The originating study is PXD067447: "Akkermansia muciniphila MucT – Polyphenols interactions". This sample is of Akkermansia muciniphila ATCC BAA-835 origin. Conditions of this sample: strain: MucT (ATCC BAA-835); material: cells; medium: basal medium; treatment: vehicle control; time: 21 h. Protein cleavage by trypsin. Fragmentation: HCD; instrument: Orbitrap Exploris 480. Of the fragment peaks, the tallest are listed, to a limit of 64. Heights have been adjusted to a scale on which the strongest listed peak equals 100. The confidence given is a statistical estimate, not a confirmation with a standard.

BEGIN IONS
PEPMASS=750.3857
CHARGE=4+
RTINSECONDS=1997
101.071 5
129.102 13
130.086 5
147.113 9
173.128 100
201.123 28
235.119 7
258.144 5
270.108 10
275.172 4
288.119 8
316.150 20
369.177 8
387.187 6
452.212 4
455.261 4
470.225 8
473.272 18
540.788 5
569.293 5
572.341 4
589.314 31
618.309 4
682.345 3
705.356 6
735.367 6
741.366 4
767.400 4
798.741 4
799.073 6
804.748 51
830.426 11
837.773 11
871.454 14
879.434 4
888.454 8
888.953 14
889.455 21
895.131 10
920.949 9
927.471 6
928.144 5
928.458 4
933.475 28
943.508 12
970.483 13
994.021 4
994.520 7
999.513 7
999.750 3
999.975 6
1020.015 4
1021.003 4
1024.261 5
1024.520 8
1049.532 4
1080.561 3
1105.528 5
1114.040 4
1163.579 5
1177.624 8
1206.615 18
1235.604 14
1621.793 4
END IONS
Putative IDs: {"SLDATVPYYRDALGLGEPHIEEVPTQK": 0.99}
Modifications: none; Theoretical neutral mass: 2997.5084 Da; Explained intensity: 71%; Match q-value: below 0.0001; From protein: Methylmalonyl-CoA epimerase (Amuc_0200, B2UM95); Protein positions: 14-40; Species: Akkermansia muciniphila; Precursor neutral mass: 2997.514 Da; Order not shown by the fragments: S1-L2, P7-L13, G14-L15, G16-E17, P24-T25
Peak labels: 101.071 (imm. Q); 129.102 (y1-H2O); 130.086 (y1-NH3); 147.113 (y1); 173.128 (a2); 201.123 (b2); 235.119 (internal PH); 258.144 (y2-NH3); 270.108 (internal DAT-H2O); 275.172 (y2); 288.119 (internal DAT); 316.150 (b3); 369.177 (b4-H2O); 387.187 (b4); 455.261 (y4-H2O); 470.225 (b5-H2O); 473.272 (y4); 540.788 (y9++); 569.293 (b6-H2O); 572.341 (y5); 589.314 (y10++); 682.345 (y12++); 705.356 (internal PHIEEV); 767.400 (y14++); 804.748 (y21+++); 830.426 (y7); 837.773 (y22+++); 871.454 (y23+++); 895.131 (y24+++); 933.475 (y25+++); 943.508 (y8); 1080.561 (y9); 1177.624 (y10); 1206.615 (y21++)